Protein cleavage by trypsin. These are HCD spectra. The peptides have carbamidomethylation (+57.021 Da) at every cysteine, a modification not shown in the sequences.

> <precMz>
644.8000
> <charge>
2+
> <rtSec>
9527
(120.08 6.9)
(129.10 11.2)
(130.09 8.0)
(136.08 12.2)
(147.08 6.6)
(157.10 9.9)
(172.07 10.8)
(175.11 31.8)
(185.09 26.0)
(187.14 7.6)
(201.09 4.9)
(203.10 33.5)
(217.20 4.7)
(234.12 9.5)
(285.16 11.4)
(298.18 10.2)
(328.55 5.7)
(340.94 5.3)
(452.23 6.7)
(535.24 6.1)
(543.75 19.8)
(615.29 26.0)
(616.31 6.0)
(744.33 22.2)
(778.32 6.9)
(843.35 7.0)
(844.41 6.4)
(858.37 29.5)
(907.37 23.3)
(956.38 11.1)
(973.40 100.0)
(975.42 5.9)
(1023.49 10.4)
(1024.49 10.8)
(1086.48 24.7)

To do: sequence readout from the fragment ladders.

The precursor at m/z 644.8000, charge 2+, has a neutral mass of 1287.585 Da.

y series, C-terminal end first, starting from the mass of water plus a proton (19.018):
y? 452.23: +433.21 = a stretch of undetermined residues
y? 615.29: +163.06 = Y
y? 744.33: +129.04 = E
y? 858.37: +114.04 = N
y? 973.40: +115.03 = maybe D
y? 1086.48: +113.08 = L/I
Delta mass, final y ion to intact peptide (MH+): 202.11 = maybe T + T

Combined: [202.11 Da]L[115.03 Da]NEY[433.21 Da]. These steps give only the mass of each gap. Leu and Ile weigh the same, so both are written L.

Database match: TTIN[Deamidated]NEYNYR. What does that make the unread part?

TT accounts for the 202.11 gap (calc. 202.095).
N[Deamidated] accounts for the 115.03 gap (calc. 115.027).
NYR accounts for the 433.21 gap (calc. 433.207).
Calculated mass 1287.573 Da; observed 1287.585 Da.

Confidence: good
Annotation: Y immonium = 136.08, a2 = 175.11, b2-H2O = 185.09, b2 = 203.10, b3-H2O = 298.18, y3 = 452.23, y8^2 = 543.75, y4 = 615.29, y5 = 744.33, y6 = 858.37, y7-NH3 = 956.38, y7 = 973.40, y8 = 1086.48